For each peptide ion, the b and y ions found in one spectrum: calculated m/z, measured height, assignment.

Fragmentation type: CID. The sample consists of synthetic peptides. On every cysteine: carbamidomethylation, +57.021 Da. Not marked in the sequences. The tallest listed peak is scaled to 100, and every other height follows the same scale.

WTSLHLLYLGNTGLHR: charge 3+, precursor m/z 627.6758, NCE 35
175.119 | 1 y1+
213.135 | 4 y3++
288.134 | 16 b2+
292.169 | 4 y5++
312.178 | 11 y2+
313.158 | 4 b5++
349.191 | 5 y6++
375.166 | 1 b3+
377.701 | 9 y7++
425.262 | 13 y3+
426.242 | 5 b7++
434.243 | 11 y8++
482.283 | 30 y4+
488.250 | 5 b4+
507.774 | 20 b8++
515.775 | 16 y9++
564.316 | 22 b9++
572.317 | 18 y10++
583.331 | 31 y5+
649.848 | 6 b11++
697.374 | 32 y6+
697.389 | 32 y12++
700.372 | 6 b12++
728.883 | 3 b13++
738.393 | 9 b6+
753.931 | 57 y13++
754.395 | 57 y7+
785.425 | 21 b14++
797.447 | 100 y14++
847.970 | 54 y15++
851.477 | 10 b7+
853.954 | 15 b15++
867.480 | 42 y8+
1014.541 | 12 b8+
1030.543 | 3 y9+
1127.625 | 5 b9+
1143.627 | 3 y10+
1184.646 | 1 b10+
1256.711 | 1 y11+
1298.689 | 1 b11+
1456.758 | 1 b13+

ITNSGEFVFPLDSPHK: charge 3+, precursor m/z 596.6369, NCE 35
191.116 | 1 y3++
215.139 | 5 b2+
234.632 | 1 y4++
284.172 | 1 y2+
292.145 | 1 y5++
329.182 | 1 b3+
381.224 | 1 y3+
397.214 | 14 y7++
416.214 | 3 b4+
468.257 | 2 y4+
470.748 | 13 y8++
473.235 | 1 b5+
520.282 | 1 y9++
583.283 | 3 y5+
602.278 | 1 b6+
658.338 | 2 y11++
686.848 | 16 y12++
696.367 | 2 y6+
730.364 | 15 y13++
749.346 | 2 b7+
787.386 | 100 y14++
793.420 | 22 y7+
821.399 | 1 b15++
848.415 | 6 b8+
940.489 | 7 y8+
995.483 | 3 b9+
1039.557 | 1 y9+
1092.536 | 1 b10+
1186.625 | 1 y10+
1205.620 | 1 b11+
1315.668 | 1 y11+
1320.647 | 1 b12+
1372.690 | 1 y12+

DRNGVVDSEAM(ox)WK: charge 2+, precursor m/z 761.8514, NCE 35
272.135 | 7 b2+
321.172 | 2 b6++
333.192 | 9 y2+
378.685 | 4 b7++
384.173 | 4 y6++
386.178 | 4 b3+
422.201 | 4 b8++
443.200 | 3 b4+
480.228 | 8 y3+
486.723 | 8 b9++
491.221 | 6 y8++
522.241 | 5 b10++
542.268 | 16 b5+
551.265 | 21 y4+
569.266 | 13 y10++
626.287 | 6 y11++
641.337 | 20 b6+
680.307 | 7 y5+
704.338 | 100 y12++
756.363 | 26 b7+
767.339 | 13 y6+
843.396 | 3 b8+
882.366 | 12 y7+
972.438 | 21 b9+
981.435 | 7 y8+
1043.475 | 13 b10+
1080.503 | 2 y9+
1137.525 | 3 y10+
1190.511 | 24 b11+
1251.567 | 4 y11+
1376.590 | 9 b12+
1407.669 | 1 y12+

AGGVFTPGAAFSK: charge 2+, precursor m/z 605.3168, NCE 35
186.087 | 4 b3+
234.145 | 3 y2+
285.156 | 21 b4+
339.184 | 1 y7++
381.213 | 5 y3+
432.224 | 20 b5+
452.250 | 4 y4+
463.243 | 3 y9++
512.777 | 2 y10++
523.287 | 1 y5+
533.272 | 28 b6+
541.287 | 5 y11++
569.798 | 2 y12++
580.309 | 1 y6+
630.325 | 1 b7+
677.362 | 67 y7+
687.346 | 1 b8+
758.383 | 4 b9+
778.409 | 49 y8+
829.420 | 4 b10+
925.478 | 100 y9+
976.489 | 7 b11+
1024.546 | 1 y10+
1063.521 | 1 b12+
1081.568 | 1 y11+

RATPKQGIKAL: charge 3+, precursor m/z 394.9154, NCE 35
132.102 | 12 y1+
165.100 | 1 b3++
166.121 | 1 y3++
203.139 | 19 y2+
213.627 | 1 b4++
222.663 | 1 y4++
228.146 | 8 b2+
251.173 | 1 y5++
277.674 | 12 b5++
315.203 | 29 y6++
329.193 | 53 b3+
331.234 | 14 y3+
341.703 | 30 b6++
370.214 | 15 b7++
426.246 | 9 b4+
426.756 | 9 b8++
427.777 | 10 y8++
444.318 | 8 y4+
490.804 | 80 b9++
501.340 | 59 y5+
513.819 | 3 y10++
526.322 | 59 b10++
554.341 | 100 b5+
629.398 | 15 y6+
682.399 | 1 b6+
757.493 | 1 y7+
852.505 | 3 b8+

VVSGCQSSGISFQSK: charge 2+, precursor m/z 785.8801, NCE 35
234.145 | 4 y2+
286.176 | 2 b3+
343.198 | 2 b4+
362.203 | 11 y3+
427.224 | 1 y8++
503.228 | 5 b5+
509.272 | 19 y4+
596.304 | 100 y5+
614.785 | 13 y11++
631.287 | 10 b6+
643.296 | 7 y12++
686.812 | 98 y13++
709.388 | 9 y6+
718.319 | 7 b7+
766.409 | 36 y7+
805.351 | 4 b8+
853.441 | 32 y8+
862.372 | 6 b9+
940.473 | 50 y9+
975.456 | 56 b10+
1062.488 | 9 b11+
1068.532 | 19 y10+
1209.557 | 11 b12+
1228.563 | 7 y11+
1285.584 | 18 y12+
1337.615 | 12 b13+
1372.616 | 30 y13+
1424.647 | 5 b14+
1471.685 | 1 y14+

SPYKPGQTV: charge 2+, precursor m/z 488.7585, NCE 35
185.092 | 21 b2+
219.134 | 23 y2+
238.629 | 1 b4++
287.155 | 1 b5++
315.666 | 1 b6++
347.193 | 1 y3+
348.155 | 31 b3+
379.695 | 3 b7++
396.716 | 19 y7++
404.214 | 1 y4+
430.219 | 37 b8++
445.243 | 100 y8++
476.250 | 28 b4+
501.267 | 93 y5+
573.303 | 1 b5+
629.362 | 43 y6+
630.325 | 15 b6+
758.383 | 45 b7+
792.425 | 75 y7+
859.431 | 10 b8+
889.478 | 1 y8+

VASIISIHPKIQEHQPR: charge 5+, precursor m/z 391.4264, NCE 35
136.589 | 1 y2++
171.113 | 6 b2+
175.119 | 1 y1+
200.619 | 1 y3++
258.145 | 1 b3+
265.468 | 1 y6+++
269.148 | 1 y4++
272.172 | 2 y2+
303.163 | 1 y7+++
333.670 | 1 y5++
349.550 | 1 b10+++
371.229 | 3 b4+
378.212 | 2 y9+++
400.230 | 1 y3+
411.248 | 1 b8++
423.899 | 4 y10+++
429.931 | 1 b12+++
454.241 | 1 y7++
461.593 | 2 y11+++
472.945 | 1 b13+++
484.313 | 1 b5+
490.604 | 73 y12+++
518.288 | 1 y8++
518.631 | 1 b14+++
528.299 | 100 y13+++
537.289 | 1 y4+
561.318 | 1 b15+++
565.993 | 8 y14+++
566.815 | 7 y9++
571.345 | 1 b6+
580.364 | 1 b11++
593.669 | 1 b16+++
595.004 | 1 y15+++
635.344 | 1 y10++
644.393 | 1 b12++
666.332 | 1 y5+
684.429 | 1 b7+
691.886 | 1 y11++
735.402 | 1 y12++
791.944 | 1 y13++
794.390 | 1 y6+
821.488 | 1 b8+
907.474 | 1 y7+
1046.636 | 1 b10+

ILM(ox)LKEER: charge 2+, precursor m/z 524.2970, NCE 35
175.119 | 13 y1+
227.175 | 13 b2+
281.153 | 1 y4++
304.162 | 89 y2+
308.199 | 1 b5++
337.695 | 1 y5++
372.720 | 1 b6++
374.211 | 22 b3+
411.213 | 100 y6++
433.204 | 31 y3+
437.241 | 1 b7++
467.755 | 72 y7++
487.295 | 9 b4+
561.299 | 33 y4+
615.390 | 7 b5+
674.383 | 48 y5+
744.432 | 53 b6+
821.419 | 47 y6+
873.475 | 11 b7+
934.503 | 3 y7+

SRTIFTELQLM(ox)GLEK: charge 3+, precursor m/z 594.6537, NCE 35
173.098 | 1 b3++
195.123 | 1 y3++
244.140 | 2 b2+
276.155 | 17 y2+
297.152 | 2 y5++
303.174 | 1 b5++
345.188 | 3 b3+
353.694 | 18 y6++
353.698 | 18 b6++
389.239 | 6 y3+
417.723 | 25 y7++
418.219 | 25 b7++
446.261 | 58 y4+
458.272 | 10 b4+
474.761 | 81 b8++
538.786 | 77 y9++
538.790 | 77 b9++
589.310 | 2 y10++
595.332 | 1 b10++
605.341 | 16 b5+
662.844 | 4 y11++
668.850 | 48 b11++
697.361 | 11 b12++
706.380 | 100 y6+
706.388 | 100 b6+
719.387 | 2 y12++
753.903 | 35 b13++
769.910 | 3 y13++
818.424 | 69 b14++
834.439 | 65 y7+
835.431 | 89 b7+
947.523 | 13 y8+
948.515 | 20 b8+
1076.566 | 12 y9+
1076.573 | 12 b9+
1177.613 | 1 y10+
1189.658 | 1 b10+
1393.714 | 1 b12+

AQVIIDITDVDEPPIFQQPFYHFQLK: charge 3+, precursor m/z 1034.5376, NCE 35
412.255 | 34 b4+
418.227 | 5 y6++
525.340 | 29 b5+
540.287 | 44 y8++
672.383 | 11 y5+
741.880 | 63 y11++
753.451 | 64 b7+
798.422 | 9 y12++
846.948 | 43 y13++
854.498 | 41 b8+
969.525 | 27 b9+
982.515 | 50 y7+
1068.594 | 100 b10+
1079.567 | 24 y8+
1183.620 | 24 b11+
1207.626 | 13 y9+
1231.623 | 49 y20++
1312.663 | 74 b12+
1335.684 | 12 y10+
1409.716 | 34 b13+
1421.708 | 14 b24++
1451.755 | 89 y24++
1619.853 | 8 b15+
1894.980 | 6 b17+

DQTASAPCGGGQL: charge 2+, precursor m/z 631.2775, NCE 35
244.093 | 2 b2+
260.160 | 2 y2+
317.182 | 1 y3+
345.140 | 3 b3+
374.203 | 1 y4+
416.178 | 6 b4+
431.225 | 4 y5+
503.210 | 21 b5+
574.247 | 68 b6+
591.255 | 5 y6+
671.299 | 2 b7+
688.308 | 100 y7+
759.345 | 38 y8+
831.330 | 5 b8+
846.377 | 18 y9+
888.352 | 1 b9+
917.415 | 5 y10+
945.373 | 2 b10+
1002.395 | 1 b11+
1018.462 | 2 y11+
1130.453 | 1 b12+
1146.521 | 1 y12+

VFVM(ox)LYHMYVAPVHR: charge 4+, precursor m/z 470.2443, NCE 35
137.754 | 1 y3+++
170.105 | 1 y4+++
175.119 | 1 y1+
206.127 | 1 y3++
226.806 | 1 y6+++
247.144 | 10 b2+
254.653 | 6 y4++
281.161 | 1 y7+++
290.172 | 1 y5++
312.178 | 2 y2+
339.706 | 1 y6++
346.213 | 1 b3+
370.527 | 2 y9+++
411.246 | 1 y3+
421.238 | 1 y7++
424.882 | 3 y10+++
462.576 | 2 y11+++
486.758 | 1 y8++
493.248 | 1 b4+
508.299 | 8 y4+
511.588 | 11 y12+++
519.251 | 1 b8++
544.611 | 100 y13+++
579.336 | 3 y5+
593.634 | 25 y14+++
600.783 | 3 b9++
606.332 | 1 b5+
636.819 | 3 y10++
650.317 | 4 b10++
678.405 | 1 y6+
685.835 | 2 b11++
693.361 | 3 y11++
766.879 | 3 y12++
769.395 | 1 b6+
816.413 | 1 y13++
841.468 | 1 y7+
852.425 | 1 b14++
906.454 | 1 b7+
972.508 | 1 y8+
1037.495 | 1 b8+
1200.558 | 1 b9+
1272.631 | 1 y10+
1370.664 | 1 b11+

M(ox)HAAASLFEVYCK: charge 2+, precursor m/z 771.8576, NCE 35
285.102 | 39 b2+
293.126 | 2 b6++
307.143 | 14 y2+
356.139 | 42 b3+
423.197 | 2 y6++
423.202 | 2 b8++
427.176 | 27 b4+
470.207 | 37 y3+
487.724 | 1 b9++
498.213 | 28 b5+
537.258 | 3 b10++
558.773 | 1 y9++
569.275 | 25 y4+
585.245 | 8 b6+
594.292 | 1 y10++
698.318 | 42 y5+
698.329 | 42 b7+
698.340 | 42 y12++
698.805 | 42 b12++
845.386 | 42 y6+
845.397 | 42 b8+
958.470 | 21 y7+
974.440 | 24 b9+
1045.502 | 64 y8+
1073.508 | 38 b10+
1116.539 | 67 y9+
1187.577 | 100 y10+
1236.572 | 15 b11+
1258.614 | 98 y11+
1395.673 | 3 y12+
1396.602 | 6 b12+